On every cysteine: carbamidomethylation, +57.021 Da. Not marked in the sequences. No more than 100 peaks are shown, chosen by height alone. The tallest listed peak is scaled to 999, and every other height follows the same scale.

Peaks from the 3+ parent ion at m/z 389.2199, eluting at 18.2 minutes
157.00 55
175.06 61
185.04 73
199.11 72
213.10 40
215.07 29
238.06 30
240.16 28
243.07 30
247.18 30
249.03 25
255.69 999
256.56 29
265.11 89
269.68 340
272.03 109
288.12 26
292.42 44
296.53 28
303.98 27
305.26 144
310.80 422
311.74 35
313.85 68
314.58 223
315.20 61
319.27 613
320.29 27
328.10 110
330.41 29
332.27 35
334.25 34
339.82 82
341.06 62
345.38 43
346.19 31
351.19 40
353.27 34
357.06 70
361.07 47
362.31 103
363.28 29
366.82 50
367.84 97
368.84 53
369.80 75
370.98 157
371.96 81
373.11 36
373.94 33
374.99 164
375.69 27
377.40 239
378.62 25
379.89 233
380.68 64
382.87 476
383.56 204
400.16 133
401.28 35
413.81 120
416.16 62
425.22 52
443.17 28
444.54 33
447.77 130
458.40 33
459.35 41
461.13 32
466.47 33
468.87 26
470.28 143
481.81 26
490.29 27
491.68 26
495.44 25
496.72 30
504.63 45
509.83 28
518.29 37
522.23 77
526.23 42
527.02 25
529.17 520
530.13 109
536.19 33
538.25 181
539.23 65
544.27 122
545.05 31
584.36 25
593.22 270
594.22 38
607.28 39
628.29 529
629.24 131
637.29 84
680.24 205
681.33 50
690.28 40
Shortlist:
  GRNPLVEQPR [almost certain]
Precursor mass error: +1.3 ppm | Matched intensity: 35% | Backbone bonds with an ion: 7 of 9 | Precursor neutral mass: 1164.638 Da
Marked peaks: 175.06: y1+, 265.11: y4++, 269.68: b5++, 272.03: y2+, 314.58: y5++, 319.27: b6++, 328.10: b3+, 362.31: y6-H2O++, 400.16: y3+, 401.28: y3+ isotope, 425.22: b4+, 447.77: b8++, 529.17: y4+, 530.13: y4+ isotope, 538.25: b5+, 539.23: b5+ isotope, 628.29: y5+, 629.24: y5+ isotope, 637.29: b6+

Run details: The fragmentation method was CID, and the measurements were made on Orbitrap Fusion ETD. Fragment tolerance: 0.5 m/z. Source: synthetic peptides.